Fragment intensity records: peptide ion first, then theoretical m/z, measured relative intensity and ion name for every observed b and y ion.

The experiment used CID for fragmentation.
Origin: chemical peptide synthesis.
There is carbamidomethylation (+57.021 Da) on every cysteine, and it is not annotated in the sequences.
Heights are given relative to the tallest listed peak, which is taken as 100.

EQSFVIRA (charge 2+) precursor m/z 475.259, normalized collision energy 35
704.36|2.0 (b6)
692.41|33.0 (y6)
605.38|13.0 (y5)
591.28|2.0 (b5)
492.21|1.0 (b4)
458.31|99.0 (y4)
430.73|17.0 (b7++)
410.74|2.0 (y7++)
359.24|100.0 (y3)
346.71|5.0 (y6++)
345.14|2.0 (b3)
258.11|6.0 (b2)
246.16|83.0 (y2)

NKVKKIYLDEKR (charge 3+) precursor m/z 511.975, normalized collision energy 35
936.51|3.2 (y7)
823.43|3.2 (y6)
711.49|3.2 (b6)
680.40|3.2 (b11++)
660.37|9.5 (y5)
646.39|36.5 (y10++)
616.36|11.1 (b10++)
598.40|17.5 (b5)
596.86|100.0 (y9++)
551.83|4.8 (b9++)
547.28|7.9 (y4)
532.81|6.3 (y8++)
494.32|20.6 (b8++)
470.31|3.2 (b4)
468.76|19.0 (y7++)
437.78|12.7 (b7++)
432.26|6.3 (y3)
412.22|4.8 (y6++)
356.25|25.4 (b6++)
342.21|4.8 (b3)
303.21|11.1 (y2)
243.15|12.7 (b2)
175.12|4.8 (y1)

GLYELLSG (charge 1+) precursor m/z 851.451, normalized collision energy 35
776.42|90.0 (b7)
689.39|100.0 (b6)
681.35|2.0 (y6)
576.30|23.0 (b5)
518.28|1.0 (y5)
463.22|3.0 (b4)
389.24|1.0 (y4)

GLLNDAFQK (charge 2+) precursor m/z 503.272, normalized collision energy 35
859.43|15.0 (b8)
835.43|60.0 (y7)
731.37|6.0 (b7)
722.35|81.0 (y6)
608.30|25.0 (y5)
584.30|6.0 (b6)
513.27|4.0 (b5)
493.28|14.0 (y4)
474.76|4.0 (y8++)
422.24|17.0 (y3)
418.22|100.0 (y7++)
398.24|6.0 (b4)
284.20|16.0 (b3)
275.17|6.0 (y2)
171.11|11.0 (b2)
147.11|2.0 (y1)

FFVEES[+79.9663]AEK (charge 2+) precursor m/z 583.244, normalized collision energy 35
1019.38|3.0 (b8)
1018.41|6.0 (y8)
871.34|100.0 (y7)
772.28|15.0 (y6)
652.30|3.0 (b5)
643.23|4.0 (y5)
523.26|6.0 (b4)
514.19|10.0 (y4)
509.71|3.0 (y8++)
436.18|6.0 (y7++)
394.21|11.0 (b3)
347.19|2.0 (y3)
295.14|56.0 (b2)
276.16|1.0 (y2)

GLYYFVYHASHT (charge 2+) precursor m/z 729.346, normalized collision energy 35
1338.63|1.0 (b11)
1287.58|3.0 (y10)
1201.57|18.0 (b10)
1124.52|26.0 (y9)
1114.54|12.0 (b9)
1043.50|17.0 (b8)
961.45|49.0 (y8)
906.44|9.0 (b7)
814.38|37.0 (y7)
743.38|13.0 (b6)
715.32|45.0 (y6)
700.84|37.0 (y11++)
669.82|100.0 (b11++)
644.31|45.0 (b5)
562.76|23.0 (y9++)
557.77|3.0 (b9++)
552.25|37.0 (y5)
522.25|2.0 (b8++)
497.24|64.0 (b4)
481.23|9.0 (y8++)
415.19|12.0 (y4)
407.70|2.0 (y7++)
344.16|4.0 (y3)
334.18|12.0 (b3)
257.12|5.0 (y2)

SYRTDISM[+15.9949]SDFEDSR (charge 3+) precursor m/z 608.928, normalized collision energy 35
1172.49|8.0 (b10)
1089.42|4.0 (y9)
1057.46|3.0 (b9)
1002.38|7.0 (y8)
970.43|14.0 (b8)
869.37|1.0 (y14++)
855.35|85.0 (y7)
825.83|7.0 (b14++)
823.39|41.0 (b7)
787.84|17.0 (y13++)
782.32|45.0 (b13++)
768.32|46.0 (y6)
736.36|83.0 (b6)
724.80|30.0 (b12++)
709.79|11.0 (y12++)
660.28|39.0 (b11++)
659.27|3.0 (y11++)
653.29|100.0 (y5)
623.28|15.0 (b5)
601.75|7.0 (y10++)
586.75|89.0 (b10++)
545.21|69.0 (y9++)
529.23|25.0 (b9++)
508.25|5.0 (b4)
506.22|69.0 (y4)
501.70|37.0 (y8++)
485.72|45.0 (b8++)
428.18|8.0 (y7++)
412.20|7.0 (b7++)
407.20|12.0 (b3)
384.66|1.0 (y6++)
377.18|28.0 (y3)
368.68|4.0 (b6++)
327.15|12.0 (y5++)
262.15|43.0 (y2)
251.10|2.0 (b2)
175.12|1.0 (y1)

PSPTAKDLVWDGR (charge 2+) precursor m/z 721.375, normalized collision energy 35
1267.63|1.0 (b12)
1257.66|5.0 (y11)
1210.61|18.0 (b11)
1160.61|3.0 (y10)
1095.58|3.0 (b10)
1059.56|6.0 (y9)
988.52|12.0 (y8)
909.50|7.0 (b9)
860.43|20.0 (y7)
810.44|4.0 (b8)
745.40|12.0 (y6)
697.35|5.0 (b7)
672.85|18.0 (y12++)
632.32|9.0 (y5)
629.33|100.0 (y11++)
582.32|4.0 (b6)
580.81|2.0 (y10++)
533.25|10.0 (y4)
530.28|2.0 (y9++)
494.76|2.0 (y8++)
454.23|4.0 (b5)
347.17|2.0 (y3)
232.14|14.0 (y2)

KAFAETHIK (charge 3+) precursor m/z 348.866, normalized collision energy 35
698.38|17.6 (y6)
547.29|29.4 (b5)
498.30|23.5 (y4)
458.75|94.1 (y8++)
449.74|35.3 (b8++)
423.23|23.5 (y7++)
418.24|11.8 (b4)
397.26|17.6 (y3)
393.20|17.6 (b7++)
314.18|11.8 (y5++)
260.20|17.6 (y2)
249.66|100.0 (y4++)
199.13|5.9 (y3++)
147.11|5.9 (y1)

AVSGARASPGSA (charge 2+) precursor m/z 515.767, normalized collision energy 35
860.42|37.0 (y10)
854.45|4.0 (b10)
773.39|7.0 (y9)
716.37|2.0 (y8)
700.37|100.0 (b8)
645.33|4.0 (y7)
613.34|8.0 (b7)
542.30|5.0 (b6)
489.23|5.0 (y6)
480.25|5.0 (y11++)
471.24|50.0 (b11++)
430.71|36.0 (y10++)
427.73|3.0 (b10++)
418.19|7.0 (y5)
399.22|3.0 (b9++)
387.20|2.0 (y9++)
386.20|6.0 (b5)
331.16|71.0 (y4)
258.14|2.0 (b3)
177.09|2.0 (y2)
171.11|6.0 (b2)